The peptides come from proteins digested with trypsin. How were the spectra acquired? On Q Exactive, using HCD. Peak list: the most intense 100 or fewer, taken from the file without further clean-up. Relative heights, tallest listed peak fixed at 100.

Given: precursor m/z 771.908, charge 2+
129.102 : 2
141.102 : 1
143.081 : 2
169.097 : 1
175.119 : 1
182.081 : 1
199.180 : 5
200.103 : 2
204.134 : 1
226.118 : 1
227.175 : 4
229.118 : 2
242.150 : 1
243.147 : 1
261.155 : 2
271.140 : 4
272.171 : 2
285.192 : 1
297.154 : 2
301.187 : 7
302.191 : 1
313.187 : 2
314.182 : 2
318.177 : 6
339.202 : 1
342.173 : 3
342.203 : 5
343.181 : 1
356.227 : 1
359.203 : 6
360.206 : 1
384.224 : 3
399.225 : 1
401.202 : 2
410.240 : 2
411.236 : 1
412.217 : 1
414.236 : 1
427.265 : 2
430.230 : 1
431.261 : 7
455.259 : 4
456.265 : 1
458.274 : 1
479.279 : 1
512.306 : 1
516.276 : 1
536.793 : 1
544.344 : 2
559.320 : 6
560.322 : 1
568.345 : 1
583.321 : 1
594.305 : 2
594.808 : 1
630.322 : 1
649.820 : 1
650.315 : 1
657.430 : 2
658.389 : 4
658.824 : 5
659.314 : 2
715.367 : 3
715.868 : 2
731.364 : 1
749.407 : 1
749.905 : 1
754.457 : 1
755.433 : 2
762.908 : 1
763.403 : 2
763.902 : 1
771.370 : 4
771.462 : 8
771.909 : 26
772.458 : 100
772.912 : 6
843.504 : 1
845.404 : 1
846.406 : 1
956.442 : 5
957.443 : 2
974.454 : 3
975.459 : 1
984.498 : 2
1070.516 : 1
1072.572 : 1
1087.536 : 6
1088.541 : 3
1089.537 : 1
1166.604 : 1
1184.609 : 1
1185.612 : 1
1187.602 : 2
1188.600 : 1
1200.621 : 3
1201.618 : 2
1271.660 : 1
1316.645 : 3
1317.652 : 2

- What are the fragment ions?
  y1+ 175.119 | y2+ 272.171 | y3+ 359.203 | y4+ 458.274 | y5+ 559.320 | y6+ 658.389 | y7+ 843.504 | y8++ 479.279 | y9+ 1072.572 | y9++ 536.793 | y10+ 1187.602 | y10++ 594.305 | y11+ 1316.645 | y11++ 658.824 | y12++ 715.367 | b2+ 227.175 | b8+ 984.498 | b10+ 1184.609 | b11+ 1271.660 | y3-NH3+ 342.173 | y11-H2O++ 649.820 | b10-H2O+ 1166.604 | a2+ 199.180 | precursor-H2O++ 762.908 | precursor-NH3++ 763.403 | precursor++ 771.909 | y3+ M+1 360.206 | y5+ M+1 560.322 | y10++ M+1 594.808 | y12++ M+1 715.868 | precursor-NH3++ M+1 763.902 | b10+ M+1 1185.612 | y10+ M+1 1188.600 | y11+ M+1 1317.652

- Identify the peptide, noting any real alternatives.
  LLEDDNK(cam)VTVSPR
How sure: good, 90%

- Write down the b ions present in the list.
  b2, b8, b10 and b11.

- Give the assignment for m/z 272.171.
  Peak at m/z 272.171, assigned y2+: the last 2 residues (PR), charge 1+.

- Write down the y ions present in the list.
  y1, y2, y3, y4, y5, y6, y7, y8, y9, y10, y11 and y12.

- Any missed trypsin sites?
  No site was missed.